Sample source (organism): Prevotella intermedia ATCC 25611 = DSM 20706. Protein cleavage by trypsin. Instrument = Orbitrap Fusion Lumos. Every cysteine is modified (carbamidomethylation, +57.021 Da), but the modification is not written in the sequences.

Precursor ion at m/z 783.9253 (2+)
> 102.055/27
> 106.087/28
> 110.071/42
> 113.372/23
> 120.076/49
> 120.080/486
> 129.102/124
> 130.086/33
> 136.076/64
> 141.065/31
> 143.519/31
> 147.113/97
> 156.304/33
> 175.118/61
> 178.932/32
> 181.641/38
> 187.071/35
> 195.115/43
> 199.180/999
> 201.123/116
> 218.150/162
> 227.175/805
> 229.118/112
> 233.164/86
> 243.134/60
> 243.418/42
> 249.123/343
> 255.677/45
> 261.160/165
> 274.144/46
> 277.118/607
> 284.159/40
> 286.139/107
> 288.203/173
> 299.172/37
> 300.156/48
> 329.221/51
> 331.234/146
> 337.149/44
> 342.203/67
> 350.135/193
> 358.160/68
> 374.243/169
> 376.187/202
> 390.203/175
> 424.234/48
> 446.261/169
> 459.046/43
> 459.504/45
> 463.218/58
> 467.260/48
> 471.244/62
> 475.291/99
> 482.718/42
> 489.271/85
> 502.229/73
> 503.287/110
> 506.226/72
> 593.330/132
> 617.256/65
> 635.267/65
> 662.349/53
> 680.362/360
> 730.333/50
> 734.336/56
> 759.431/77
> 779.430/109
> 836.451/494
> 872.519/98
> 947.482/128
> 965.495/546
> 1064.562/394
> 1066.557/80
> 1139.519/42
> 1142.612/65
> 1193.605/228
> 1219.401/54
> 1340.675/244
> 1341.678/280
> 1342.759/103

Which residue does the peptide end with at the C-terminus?
It is lysine (K).

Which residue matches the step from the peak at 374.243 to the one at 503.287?
A residue mass of 129.043, that of glutamate (E), matches the observed gap of 129.044.

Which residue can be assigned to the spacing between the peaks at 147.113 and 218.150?
gap=71.037; residue=alanine (A); residue mass=71.037

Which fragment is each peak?
y1 +K: 147.113
y2 +A: 218.150
y3 +I: 331.234
y4 +D: 446.261
y5 +F: 593.330
y6 +S: 680.362
y7 +V: 779.430
y8 +G: 836.451
y9 +E: 965.495
y10 +V: 1064.562
y11 +E: 1193.605
y12 +F: 1340.675
b2 +IL: 227.175
b3 +F: 374.243
b4 +E: 503.287
y1-H2O: 129.102
y1-NH3: 130.086
y2-NH3: 201.123
y6-H2O: 662.349
y9-H2O: 947.482
a2: 199.180
a4: 475.291
EG internal: 187.071
EV internal: 229.118
LF-CO internal: 233.164
FE-CO internal: 249.123
LF internal: 261.160
FE internal: 277.118
VEG internal: 286.139
DIA internal: 300.156
SFD internal: 350.135
EVE internal: 358.160
FEV internal: 376.187
LFE internal: 390.203
SFDI internal: 463.218
LFEV internal: 489.271
imm. E: 102.055
imm. F: 120.080
y12 M+1: 1341.678

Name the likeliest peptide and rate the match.
ILFEVEGVSFDIAK (99%)

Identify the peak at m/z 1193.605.
The peak at m/z 1193.605 comes from y11, that is, the last 11 residues (EVEGVSFDIAK), charge 1+.

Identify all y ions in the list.
y1, y2, y3, y4, y5, y6, y7, y8, y9, y10, y11 and y12.